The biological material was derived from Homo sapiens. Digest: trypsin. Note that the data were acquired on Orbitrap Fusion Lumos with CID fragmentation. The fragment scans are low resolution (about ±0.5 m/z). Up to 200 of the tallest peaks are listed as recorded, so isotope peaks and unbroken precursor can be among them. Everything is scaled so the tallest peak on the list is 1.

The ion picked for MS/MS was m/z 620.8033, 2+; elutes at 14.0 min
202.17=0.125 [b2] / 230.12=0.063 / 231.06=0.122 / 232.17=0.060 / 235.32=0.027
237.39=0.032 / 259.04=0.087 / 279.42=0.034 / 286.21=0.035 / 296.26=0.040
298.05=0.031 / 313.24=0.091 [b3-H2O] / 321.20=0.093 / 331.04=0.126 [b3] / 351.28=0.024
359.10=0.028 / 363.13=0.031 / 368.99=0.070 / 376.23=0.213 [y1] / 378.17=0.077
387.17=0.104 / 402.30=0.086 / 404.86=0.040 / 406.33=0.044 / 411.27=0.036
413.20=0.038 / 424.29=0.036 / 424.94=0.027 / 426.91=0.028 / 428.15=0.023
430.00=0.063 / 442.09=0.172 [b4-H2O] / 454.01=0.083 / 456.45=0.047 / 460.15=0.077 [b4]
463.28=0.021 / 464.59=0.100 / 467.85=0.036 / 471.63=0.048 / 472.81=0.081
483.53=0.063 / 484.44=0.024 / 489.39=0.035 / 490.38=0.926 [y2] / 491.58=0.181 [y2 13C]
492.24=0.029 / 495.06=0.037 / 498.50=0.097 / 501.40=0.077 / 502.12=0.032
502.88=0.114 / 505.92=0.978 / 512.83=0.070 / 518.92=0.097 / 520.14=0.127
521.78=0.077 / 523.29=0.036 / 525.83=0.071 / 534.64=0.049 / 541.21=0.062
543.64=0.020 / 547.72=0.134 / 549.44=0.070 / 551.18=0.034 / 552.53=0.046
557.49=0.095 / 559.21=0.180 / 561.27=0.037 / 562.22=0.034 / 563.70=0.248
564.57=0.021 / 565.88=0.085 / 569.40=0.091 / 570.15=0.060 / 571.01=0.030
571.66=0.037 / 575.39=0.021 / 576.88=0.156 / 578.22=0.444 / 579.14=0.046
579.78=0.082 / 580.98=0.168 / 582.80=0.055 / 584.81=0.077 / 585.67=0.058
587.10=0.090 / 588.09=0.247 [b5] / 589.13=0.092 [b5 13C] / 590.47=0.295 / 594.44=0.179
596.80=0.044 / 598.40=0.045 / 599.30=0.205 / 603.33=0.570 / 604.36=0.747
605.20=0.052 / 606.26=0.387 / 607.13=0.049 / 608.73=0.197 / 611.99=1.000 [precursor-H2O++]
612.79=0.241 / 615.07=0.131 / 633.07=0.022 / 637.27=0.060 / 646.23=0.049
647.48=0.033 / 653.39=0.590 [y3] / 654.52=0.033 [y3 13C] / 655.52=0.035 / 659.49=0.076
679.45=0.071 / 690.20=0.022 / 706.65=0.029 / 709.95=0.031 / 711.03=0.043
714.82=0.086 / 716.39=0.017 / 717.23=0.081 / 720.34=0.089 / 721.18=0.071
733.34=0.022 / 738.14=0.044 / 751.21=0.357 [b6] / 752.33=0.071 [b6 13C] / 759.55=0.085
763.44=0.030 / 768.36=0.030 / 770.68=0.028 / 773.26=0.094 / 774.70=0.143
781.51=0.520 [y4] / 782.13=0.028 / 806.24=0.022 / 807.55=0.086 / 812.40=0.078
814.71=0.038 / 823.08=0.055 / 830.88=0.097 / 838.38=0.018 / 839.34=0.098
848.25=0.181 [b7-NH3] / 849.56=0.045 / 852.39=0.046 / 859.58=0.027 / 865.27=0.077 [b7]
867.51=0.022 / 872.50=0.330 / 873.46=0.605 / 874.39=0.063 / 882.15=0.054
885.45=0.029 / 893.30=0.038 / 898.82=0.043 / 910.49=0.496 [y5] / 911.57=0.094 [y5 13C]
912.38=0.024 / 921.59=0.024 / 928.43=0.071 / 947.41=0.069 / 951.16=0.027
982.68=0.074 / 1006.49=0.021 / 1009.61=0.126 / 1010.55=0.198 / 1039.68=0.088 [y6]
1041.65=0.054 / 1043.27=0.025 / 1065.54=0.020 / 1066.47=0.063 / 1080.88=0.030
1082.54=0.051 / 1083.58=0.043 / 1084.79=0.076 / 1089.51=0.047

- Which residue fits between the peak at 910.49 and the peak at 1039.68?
  With a residue mass of 129.04, glutamate (E) matches the gap of 129.19.

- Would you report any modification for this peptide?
  Yes: a TMT 6/10/11-plex tag on K8.

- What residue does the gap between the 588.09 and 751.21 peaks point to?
  The two peaks differ by 163.12; this matches tyrosine (Y), residue mass 163.06.

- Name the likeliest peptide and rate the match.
  - NSEEQYNK(tmt) (near certain, 99%)

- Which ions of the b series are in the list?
  b2, b3, b4, b5, b6 and b7.

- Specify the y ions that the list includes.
  y1, y2, y3, y4, y5 and y6.